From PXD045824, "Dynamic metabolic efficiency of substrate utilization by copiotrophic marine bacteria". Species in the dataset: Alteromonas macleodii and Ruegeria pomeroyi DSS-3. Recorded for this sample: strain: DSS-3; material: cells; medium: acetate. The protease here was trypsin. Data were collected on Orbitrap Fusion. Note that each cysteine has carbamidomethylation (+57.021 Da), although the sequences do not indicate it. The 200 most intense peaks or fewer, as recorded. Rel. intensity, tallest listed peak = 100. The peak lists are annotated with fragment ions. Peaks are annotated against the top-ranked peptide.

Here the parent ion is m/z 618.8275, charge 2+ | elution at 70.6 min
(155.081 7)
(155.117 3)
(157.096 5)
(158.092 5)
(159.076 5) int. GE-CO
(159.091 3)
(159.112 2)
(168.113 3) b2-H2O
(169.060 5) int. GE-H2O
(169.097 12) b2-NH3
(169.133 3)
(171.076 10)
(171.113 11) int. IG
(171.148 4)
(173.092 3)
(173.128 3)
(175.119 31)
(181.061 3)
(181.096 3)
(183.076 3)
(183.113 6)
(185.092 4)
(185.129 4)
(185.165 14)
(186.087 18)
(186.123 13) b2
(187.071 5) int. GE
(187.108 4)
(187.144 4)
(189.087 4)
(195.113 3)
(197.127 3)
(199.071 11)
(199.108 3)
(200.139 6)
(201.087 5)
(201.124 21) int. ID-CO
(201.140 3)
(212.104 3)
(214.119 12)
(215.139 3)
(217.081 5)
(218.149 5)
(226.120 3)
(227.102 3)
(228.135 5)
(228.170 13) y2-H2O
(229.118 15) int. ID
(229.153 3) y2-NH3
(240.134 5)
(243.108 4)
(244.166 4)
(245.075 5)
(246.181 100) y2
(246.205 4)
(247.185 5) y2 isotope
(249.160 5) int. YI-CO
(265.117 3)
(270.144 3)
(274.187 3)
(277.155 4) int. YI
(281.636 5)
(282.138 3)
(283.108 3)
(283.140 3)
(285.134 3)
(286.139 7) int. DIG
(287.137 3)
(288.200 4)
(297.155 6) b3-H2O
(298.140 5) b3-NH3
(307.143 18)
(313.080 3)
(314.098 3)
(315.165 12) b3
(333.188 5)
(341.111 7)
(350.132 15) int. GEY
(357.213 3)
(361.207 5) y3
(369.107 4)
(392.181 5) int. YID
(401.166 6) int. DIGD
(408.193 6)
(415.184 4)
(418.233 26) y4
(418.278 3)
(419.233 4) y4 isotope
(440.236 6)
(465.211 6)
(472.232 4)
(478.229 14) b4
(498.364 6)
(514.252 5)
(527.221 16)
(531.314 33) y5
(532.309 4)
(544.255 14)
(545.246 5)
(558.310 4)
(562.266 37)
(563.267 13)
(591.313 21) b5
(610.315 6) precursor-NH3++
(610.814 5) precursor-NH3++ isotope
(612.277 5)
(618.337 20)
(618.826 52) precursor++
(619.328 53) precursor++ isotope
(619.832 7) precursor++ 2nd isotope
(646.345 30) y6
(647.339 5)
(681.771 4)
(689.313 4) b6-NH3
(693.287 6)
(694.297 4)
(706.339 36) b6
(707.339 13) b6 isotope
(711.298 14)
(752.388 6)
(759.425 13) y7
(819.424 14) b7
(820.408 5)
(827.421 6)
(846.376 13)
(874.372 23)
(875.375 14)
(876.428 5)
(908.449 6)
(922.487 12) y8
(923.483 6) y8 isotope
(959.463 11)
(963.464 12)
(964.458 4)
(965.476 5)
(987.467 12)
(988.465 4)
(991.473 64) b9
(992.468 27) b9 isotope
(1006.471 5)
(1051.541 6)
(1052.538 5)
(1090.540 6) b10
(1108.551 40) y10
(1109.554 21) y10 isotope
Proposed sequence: KGEYIDIGDVK [99%]
PTMs: none | Explained intensity: 55% | Cleavages seen: 10 of 10 | Residues the ladder does not order: none